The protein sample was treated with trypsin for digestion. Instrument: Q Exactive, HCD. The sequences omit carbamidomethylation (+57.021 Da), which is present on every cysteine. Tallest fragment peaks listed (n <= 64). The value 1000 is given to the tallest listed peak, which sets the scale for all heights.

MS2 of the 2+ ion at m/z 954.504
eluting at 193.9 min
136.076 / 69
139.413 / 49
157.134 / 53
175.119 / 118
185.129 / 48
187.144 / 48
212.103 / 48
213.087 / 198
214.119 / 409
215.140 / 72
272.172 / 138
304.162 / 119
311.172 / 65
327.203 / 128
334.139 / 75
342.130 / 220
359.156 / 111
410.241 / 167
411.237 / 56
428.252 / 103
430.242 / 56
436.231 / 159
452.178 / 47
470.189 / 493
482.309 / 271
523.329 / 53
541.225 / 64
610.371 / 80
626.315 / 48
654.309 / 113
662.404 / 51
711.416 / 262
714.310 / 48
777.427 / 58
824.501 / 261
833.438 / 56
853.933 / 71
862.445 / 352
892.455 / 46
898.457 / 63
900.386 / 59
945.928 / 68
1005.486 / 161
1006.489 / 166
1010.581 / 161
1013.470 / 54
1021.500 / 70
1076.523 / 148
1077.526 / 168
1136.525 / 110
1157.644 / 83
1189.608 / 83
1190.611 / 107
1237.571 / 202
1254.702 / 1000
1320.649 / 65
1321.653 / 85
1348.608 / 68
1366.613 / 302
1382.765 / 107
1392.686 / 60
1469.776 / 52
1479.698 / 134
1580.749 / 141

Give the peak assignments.
y1 +R	175.119
y2 +P	272.172
y4 +PL	482.309
y5 +Q	610.371
y6 +T	711.416
y7 +I	824.501
y8 +W	1010.581
y9 +F	1157.644
y10 +P	1254.702
y11 +Q	1382.765
y14^2+ +PDE	862.445
b2 +LA	185.129
b6	654.309
y14-NH3^2+	853.933
a2	157.134
a6	626.315
int. PDE	342.130
int. PDEQ	470.189
int. PDEQPF	714.310

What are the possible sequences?
* LAPDEQPFWITQPLPR | 0.99
Likely interfering peptide: YSTYAMLAGDTSILDER, charge 2, m/z 953.45; its peaks: y2 304.162, y7 833.438, y9 1005.486, y10 1076.523, y11 1189.608, y12 1320.649